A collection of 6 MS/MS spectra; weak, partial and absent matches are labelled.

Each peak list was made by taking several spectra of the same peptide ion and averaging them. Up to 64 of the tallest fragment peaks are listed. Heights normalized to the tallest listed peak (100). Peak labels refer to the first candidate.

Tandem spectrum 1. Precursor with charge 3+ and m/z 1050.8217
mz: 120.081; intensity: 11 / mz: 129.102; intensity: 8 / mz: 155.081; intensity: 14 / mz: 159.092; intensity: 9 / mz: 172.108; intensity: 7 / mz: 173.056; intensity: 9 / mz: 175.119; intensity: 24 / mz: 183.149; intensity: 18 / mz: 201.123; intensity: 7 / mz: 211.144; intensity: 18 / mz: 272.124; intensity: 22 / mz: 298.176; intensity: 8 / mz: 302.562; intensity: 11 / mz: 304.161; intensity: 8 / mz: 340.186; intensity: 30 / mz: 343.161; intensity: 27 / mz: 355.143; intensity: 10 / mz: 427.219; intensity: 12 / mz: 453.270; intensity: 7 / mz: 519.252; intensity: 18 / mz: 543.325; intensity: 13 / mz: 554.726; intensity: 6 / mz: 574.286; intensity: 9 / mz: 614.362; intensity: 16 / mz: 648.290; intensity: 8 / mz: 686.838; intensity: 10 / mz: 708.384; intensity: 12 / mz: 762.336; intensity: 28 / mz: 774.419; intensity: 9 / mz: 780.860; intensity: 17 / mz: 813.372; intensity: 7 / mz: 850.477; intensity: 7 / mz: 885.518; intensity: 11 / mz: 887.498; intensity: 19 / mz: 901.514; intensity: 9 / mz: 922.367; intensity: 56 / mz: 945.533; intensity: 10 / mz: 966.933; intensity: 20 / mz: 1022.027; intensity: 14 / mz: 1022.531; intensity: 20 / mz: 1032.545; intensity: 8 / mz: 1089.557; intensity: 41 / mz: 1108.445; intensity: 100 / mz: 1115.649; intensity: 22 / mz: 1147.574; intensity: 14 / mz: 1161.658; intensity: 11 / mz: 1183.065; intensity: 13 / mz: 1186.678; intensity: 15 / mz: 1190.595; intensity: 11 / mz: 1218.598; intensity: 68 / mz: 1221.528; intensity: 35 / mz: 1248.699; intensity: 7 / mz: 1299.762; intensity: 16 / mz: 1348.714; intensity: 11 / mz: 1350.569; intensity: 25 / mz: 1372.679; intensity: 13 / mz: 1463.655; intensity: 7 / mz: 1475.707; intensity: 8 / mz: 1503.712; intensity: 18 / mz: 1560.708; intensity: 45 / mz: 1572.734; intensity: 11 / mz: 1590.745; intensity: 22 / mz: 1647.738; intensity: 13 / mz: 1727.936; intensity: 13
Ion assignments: 175.119: y1 +R, 304.161: y2 +E, 519.252: y4 +SQ, 648.290: y5 +E, 762.336: y6 +N, 922.367: y7 +C[Carbamidomethyl], 1108.445: y8 +W, 554.726: y8^2+, 1221.528: y9 +I, 1350.569: y10 +E, 1463.655: y11 +L, 1560.708: y12 +P, 780.860: y12^2+, 1647.738: y13 +S, 966.933: y16^2+ +PGM, 774.419: b6, 887.498: b7 +L, 1089.557: b9 +SD, 1218.598: b10 +E, 1372.679: b12 +PG, 686.838: b12^2+, 1503.712: b13 +M, 1590.745: b14 +S, 1572.734: b14-H2O, 1190.595: a10, 1475.707: a13, 155.081: PG internal, 183.149: PL-CO internal, 201.123: LS internal, 211.144: PL internal, 298.176: SPL internal, 340.186: PLE internal, 427.219: SPLE internal, 453.270: PLEI internal, 120.081: imm. F, 159.092: imm. W
Proposed sequence: FELRDILSDEPGMSPLEIWC[Carbamidomethyl]NESQER [0.99]

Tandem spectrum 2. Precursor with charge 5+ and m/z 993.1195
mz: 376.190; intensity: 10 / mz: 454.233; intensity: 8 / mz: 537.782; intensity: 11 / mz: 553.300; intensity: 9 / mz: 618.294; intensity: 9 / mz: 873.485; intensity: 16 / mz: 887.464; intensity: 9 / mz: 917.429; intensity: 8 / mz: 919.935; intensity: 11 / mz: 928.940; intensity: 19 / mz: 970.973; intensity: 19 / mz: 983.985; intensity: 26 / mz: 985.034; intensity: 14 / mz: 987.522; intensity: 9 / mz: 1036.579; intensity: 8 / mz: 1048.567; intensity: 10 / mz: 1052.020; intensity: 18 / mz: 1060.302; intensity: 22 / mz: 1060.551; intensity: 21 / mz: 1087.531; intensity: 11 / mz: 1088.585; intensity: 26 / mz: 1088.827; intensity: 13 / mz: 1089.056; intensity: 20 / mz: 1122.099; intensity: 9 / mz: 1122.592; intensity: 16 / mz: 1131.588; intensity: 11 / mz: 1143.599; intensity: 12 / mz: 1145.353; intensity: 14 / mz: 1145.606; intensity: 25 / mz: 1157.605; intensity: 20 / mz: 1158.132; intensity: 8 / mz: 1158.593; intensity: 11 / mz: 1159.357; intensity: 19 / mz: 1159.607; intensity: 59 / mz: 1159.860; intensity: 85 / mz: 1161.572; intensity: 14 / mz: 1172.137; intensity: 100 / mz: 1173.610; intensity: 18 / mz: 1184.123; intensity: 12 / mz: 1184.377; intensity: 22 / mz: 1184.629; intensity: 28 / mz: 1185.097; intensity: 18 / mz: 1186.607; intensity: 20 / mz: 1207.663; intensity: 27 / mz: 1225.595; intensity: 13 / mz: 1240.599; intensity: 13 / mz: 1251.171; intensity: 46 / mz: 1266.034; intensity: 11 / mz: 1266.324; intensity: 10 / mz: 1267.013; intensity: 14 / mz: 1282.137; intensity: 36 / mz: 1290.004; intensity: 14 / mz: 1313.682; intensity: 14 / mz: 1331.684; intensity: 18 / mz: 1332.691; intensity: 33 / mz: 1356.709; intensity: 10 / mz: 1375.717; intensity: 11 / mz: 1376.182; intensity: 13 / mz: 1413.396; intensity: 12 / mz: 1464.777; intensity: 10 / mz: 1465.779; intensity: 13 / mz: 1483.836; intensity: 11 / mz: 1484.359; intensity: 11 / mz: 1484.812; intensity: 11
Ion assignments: 537.782: y9^2+, 1052.020: y18^2+, 1087.531: y19^2+ +A, 1225.595: y21^2+ +EF, 1282.137: y22^2+ +I, 1331.684: y23^2+ +V, 1266.324: y34^3+, 1290.004: y35^3+ +A, 1313.682: y36^3+ +A, 1356.709: y37^3+ +E, 1413.396: y39^3+ +GL
Proposed sequence: GAVVGGGLLGLEAAGALKN[Deamidated]LGIETHVIEFAPMLMAEQLDQMGGEQLRR [0.60]; else none of these [0.40]

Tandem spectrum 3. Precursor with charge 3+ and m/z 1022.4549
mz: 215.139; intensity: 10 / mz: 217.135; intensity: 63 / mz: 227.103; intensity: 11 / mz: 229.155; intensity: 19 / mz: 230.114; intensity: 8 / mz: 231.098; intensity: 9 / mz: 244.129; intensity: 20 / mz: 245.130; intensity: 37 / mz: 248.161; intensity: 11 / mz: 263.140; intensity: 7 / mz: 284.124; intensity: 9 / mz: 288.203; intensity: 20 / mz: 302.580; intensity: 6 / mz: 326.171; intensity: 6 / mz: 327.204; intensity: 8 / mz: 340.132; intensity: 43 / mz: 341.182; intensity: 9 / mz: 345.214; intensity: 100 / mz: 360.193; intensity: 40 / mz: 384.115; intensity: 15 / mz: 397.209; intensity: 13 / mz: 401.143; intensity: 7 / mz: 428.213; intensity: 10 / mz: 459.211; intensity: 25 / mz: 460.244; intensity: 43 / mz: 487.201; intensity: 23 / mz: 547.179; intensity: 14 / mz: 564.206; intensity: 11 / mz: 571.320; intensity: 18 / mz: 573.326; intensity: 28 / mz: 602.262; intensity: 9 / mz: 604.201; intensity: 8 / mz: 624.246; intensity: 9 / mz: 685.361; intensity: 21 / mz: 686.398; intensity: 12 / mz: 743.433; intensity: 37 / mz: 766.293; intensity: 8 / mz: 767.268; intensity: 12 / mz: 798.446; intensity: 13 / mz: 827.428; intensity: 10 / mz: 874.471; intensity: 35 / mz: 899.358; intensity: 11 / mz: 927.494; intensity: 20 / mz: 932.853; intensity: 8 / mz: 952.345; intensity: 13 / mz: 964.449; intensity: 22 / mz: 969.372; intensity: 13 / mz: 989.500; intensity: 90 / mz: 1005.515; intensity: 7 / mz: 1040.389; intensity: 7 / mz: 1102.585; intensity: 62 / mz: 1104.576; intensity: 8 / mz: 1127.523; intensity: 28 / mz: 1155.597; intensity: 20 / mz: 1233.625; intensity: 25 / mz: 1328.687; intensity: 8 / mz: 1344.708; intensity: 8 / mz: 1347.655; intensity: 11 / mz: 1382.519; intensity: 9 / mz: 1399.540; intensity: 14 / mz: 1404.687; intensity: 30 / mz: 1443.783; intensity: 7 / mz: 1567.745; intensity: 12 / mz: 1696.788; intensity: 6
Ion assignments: 401.143: b5, 564.206: b6 +Y, 969.372: b10, 1399.540: b14, 229.155: y2-NH3, 384.115: b5-NH3, 547.179: b6-NH3, 604.201: b7-NH3, 767.268: b8-NH3, 952.345: b10-NH3, 1382.519: b14-NH3
Proposed sequence: GGDGNYGYNAATEEYGNMIDMGILDPTKV [0.60]; else none of these [0.40]

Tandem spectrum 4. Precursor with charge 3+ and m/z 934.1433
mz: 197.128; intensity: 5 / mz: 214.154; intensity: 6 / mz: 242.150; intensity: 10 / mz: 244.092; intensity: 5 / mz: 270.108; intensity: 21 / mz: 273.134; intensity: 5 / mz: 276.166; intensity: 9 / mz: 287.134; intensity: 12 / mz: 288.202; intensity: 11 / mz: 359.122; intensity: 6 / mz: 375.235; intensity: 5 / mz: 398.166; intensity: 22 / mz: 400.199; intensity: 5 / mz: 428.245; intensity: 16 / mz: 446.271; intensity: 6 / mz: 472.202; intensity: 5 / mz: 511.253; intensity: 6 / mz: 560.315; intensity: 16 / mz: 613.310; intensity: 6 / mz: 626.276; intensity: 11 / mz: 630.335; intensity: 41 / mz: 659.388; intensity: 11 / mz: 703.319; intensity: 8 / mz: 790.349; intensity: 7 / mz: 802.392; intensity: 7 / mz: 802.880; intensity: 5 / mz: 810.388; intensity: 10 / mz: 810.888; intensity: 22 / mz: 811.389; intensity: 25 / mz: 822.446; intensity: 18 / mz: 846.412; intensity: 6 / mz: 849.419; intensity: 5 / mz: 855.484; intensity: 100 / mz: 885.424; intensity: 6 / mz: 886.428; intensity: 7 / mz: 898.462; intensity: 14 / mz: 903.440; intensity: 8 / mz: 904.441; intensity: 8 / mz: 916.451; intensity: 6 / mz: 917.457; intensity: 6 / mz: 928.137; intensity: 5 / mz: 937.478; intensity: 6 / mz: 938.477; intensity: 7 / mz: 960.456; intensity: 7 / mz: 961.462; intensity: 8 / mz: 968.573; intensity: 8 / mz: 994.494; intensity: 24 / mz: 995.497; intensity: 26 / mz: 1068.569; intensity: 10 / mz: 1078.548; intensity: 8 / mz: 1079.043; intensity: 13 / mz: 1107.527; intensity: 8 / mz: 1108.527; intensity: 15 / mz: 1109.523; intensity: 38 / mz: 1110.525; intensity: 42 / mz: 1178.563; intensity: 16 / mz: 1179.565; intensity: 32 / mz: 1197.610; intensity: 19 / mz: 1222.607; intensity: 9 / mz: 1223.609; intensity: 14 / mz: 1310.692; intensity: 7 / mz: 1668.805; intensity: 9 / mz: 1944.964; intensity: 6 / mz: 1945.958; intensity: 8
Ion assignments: 400.199: b7^2+, 898.462: b8 +V, 1068.569: b10 +GL, 1197.610: b11 +E, 1310.692: b12 +I, 1668.805: b16, 1944.964: b18 +YI, 937.478: b9-H2O, 928.137: precursor-H2O^3+, 938.477: b9-H2O M+1, 1945.958: b18 M+1
Proposed sequence: GEEVDRIVGLEIGADDYIPKPFN[Deamidated]PR [0.90]

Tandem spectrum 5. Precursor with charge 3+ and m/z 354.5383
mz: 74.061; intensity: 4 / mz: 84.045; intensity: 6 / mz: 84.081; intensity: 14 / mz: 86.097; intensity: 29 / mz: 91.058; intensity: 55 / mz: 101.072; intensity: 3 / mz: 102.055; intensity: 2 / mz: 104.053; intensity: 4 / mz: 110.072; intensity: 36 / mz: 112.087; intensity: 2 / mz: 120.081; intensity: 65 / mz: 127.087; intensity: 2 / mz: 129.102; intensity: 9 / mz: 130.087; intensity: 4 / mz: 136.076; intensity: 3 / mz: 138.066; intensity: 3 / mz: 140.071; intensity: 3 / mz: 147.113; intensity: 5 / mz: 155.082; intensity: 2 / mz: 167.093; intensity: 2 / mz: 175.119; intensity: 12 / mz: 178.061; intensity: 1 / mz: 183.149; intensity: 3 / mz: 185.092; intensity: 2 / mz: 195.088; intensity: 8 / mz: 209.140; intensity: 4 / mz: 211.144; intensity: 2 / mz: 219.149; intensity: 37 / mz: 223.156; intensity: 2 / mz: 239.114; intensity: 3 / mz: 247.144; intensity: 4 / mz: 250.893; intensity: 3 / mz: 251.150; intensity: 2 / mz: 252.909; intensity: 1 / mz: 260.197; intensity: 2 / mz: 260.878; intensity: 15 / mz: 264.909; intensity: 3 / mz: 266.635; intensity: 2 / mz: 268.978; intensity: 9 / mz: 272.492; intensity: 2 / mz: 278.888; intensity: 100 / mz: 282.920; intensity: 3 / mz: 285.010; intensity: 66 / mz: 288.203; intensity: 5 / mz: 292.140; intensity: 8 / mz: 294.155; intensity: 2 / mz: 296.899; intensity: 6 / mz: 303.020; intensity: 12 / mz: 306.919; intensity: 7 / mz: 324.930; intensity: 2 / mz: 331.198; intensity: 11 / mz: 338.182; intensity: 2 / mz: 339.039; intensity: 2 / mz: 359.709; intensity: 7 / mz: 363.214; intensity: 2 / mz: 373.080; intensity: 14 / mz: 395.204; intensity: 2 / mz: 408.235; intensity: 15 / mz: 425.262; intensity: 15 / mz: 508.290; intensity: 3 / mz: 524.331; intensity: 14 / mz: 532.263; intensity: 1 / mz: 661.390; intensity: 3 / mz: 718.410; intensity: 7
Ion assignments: 175.119: y1 +R, 288.203: y2 +L, 425.262: y3 +H, 524.331: y4 +V, 661.390: y5 +H, 331.198: y5^2+, 718.410: y6 +G, 359.709: y6^2+, 408.235: y7^2+ +P, 272.492: y7^3+, 247.144: b2 +FV, 219.149: a2, 292.140: PGH internal, 294.155: GHV internal, 86.097: imm. L/I, 110.072: imm. H, 112.087: imm. R-NH3, 120.081: imm. F
Proposed sequence: FVPGHVHLR [0.99]

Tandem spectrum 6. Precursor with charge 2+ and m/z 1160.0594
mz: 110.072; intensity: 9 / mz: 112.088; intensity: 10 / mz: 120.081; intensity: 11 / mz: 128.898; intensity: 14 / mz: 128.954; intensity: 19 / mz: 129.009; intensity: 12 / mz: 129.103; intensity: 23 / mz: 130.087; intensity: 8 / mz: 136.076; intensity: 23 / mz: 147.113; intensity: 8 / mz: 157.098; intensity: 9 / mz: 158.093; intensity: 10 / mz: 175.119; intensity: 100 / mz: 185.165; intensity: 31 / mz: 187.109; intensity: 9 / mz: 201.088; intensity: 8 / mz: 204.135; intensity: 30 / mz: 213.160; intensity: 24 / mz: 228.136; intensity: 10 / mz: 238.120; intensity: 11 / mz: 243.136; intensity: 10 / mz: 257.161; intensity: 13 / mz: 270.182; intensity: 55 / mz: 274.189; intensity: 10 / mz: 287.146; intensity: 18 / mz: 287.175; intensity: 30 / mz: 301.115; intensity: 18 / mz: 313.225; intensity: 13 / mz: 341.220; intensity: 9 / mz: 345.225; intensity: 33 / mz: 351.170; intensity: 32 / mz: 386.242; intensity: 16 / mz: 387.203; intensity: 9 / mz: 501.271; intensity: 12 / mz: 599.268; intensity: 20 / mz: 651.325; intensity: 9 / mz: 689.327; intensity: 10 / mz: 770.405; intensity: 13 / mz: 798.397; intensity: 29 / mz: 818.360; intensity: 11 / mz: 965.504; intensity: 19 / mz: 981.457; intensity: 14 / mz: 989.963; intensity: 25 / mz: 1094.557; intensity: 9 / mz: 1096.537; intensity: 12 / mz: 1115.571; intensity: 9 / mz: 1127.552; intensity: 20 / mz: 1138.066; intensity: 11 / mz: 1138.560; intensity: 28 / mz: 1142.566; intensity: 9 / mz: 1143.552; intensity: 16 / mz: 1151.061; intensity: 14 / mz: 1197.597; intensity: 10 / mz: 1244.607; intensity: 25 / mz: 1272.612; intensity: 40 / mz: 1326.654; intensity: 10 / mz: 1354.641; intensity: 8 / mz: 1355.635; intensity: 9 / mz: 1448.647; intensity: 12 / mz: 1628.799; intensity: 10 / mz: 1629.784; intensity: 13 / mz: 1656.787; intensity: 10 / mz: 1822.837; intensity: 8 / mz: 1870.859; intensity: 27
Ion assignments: 147.113: y1 +K, 204.135: y2 +G, 351.170: y3 +M[Oxidation], 651.325: b5, 798.397: b6 +F, 1143.552: b9 +PFT, 1272.612: b10 +E, 1656.787: b14, 129.103: y1-H2O, 130.087: y1-NH3, 187.109: y2-NH3, 287.175: y3-CH4SO, 386.242: y4-CH4SO, 287.146: b2-NH3, 770.405: a6, 1115.571: a9, 1244.607: a10, 1628.799: a14, 1151.061: precursor-H2O^2+, 112.088: imm. R-NH3, 120.081: imm. F, 136.076: imm. Y, 1629.784: a14 M+1
Proposed sequence: FRPSYFPFTEPSAEVNVM[Oxidation]GK [0.90]

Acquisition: The analysed material came from Escherichia coli. For these spectra the fragmentation method was HCD.